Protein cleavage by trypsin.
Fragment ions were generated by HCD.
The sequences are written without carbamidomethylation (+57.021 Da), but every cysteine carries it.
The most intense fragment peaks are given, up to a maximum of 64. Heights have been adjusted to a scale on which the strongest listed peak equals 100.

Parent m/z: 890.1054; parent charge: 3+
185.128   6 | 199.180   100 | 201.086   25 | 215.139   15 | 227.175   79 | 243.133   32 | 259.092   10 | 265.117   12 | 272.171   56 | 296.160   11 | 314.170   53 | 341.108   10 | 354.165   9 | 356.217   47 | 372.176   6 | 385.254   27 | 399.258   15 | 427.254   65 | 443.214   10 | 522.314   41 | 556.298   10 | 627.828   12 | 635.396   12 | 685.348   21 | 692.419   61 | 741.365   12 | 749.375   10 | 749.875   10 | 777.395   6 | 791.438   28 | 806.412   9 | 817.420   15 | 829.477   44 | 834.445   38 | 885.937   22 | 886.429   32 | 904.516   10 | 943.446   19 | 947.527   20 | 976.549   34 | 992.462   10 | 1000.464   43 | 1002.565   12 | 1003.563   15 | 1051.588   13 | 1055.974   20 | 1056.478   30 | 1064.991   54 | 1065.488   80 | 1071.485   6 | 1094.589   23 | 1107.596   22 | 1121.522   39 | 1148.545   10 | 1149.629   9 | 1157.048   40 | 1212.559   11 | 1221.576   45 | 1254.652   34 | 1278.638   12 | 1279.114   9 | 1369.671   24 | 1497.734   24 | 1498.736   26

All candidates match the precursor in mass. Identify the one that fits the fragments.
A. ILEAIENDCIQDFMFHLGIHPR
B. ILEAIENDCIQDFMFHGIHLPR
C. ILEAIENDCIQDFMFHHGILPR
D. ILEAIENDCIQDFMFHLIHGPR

Result: B, ILEAIENDCIQDFMFHGIHLPR. The b and y ion matches total 22 for A, 24 for B, 22 for C and 21 for D.

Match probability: 0.99
Fragment ions: 272.171 -> y2, 385.254 -> y3, 522.314 -> y4, 635.396 -> y5, 692.419 -> y6, 829.477 -> y7, 976.549 -> y8, 1107.596 -> y9, 1254.652 -> y10, 627.828 -> y10^2+, 1369.671 -> y11, 685.348 -> y11^2+, 1497.734 -> y12, 749.375 -> y12^2+, 885.937 -> y14^2+, 943.446 -> y15^2+, 1000.464 -> y16^2+, 1064.991 -> y17^2+, 1121.522 -> y18^2+, 1157.048 -> y19^2+, 1221.576 -> y20^2+, 227.175 -> b2, 356.217 -> b3, 427.254 -> b4, 1055.974 -> y17-H2O^2+, 1056.478 -> y17-NH3^2+, 1148.545 -> y19-NH3^2+, 1212.559 -> y20-H2O^2+, 1065.488 -> b18-NH3^2+, 199.180 -> a2, 399.258 -> a4, 185.128 -> internal AI, 201.086 -> internal EA, 215.139 -> internal LE-CO, 243.133 -> internal LE, 296.160 -> internal LEA-H2O, 314.170 -> internal LEA, 443.214 -> internal EAIE, 749.875 -> y12^2+ 13C, 1498.736 -> y12 13C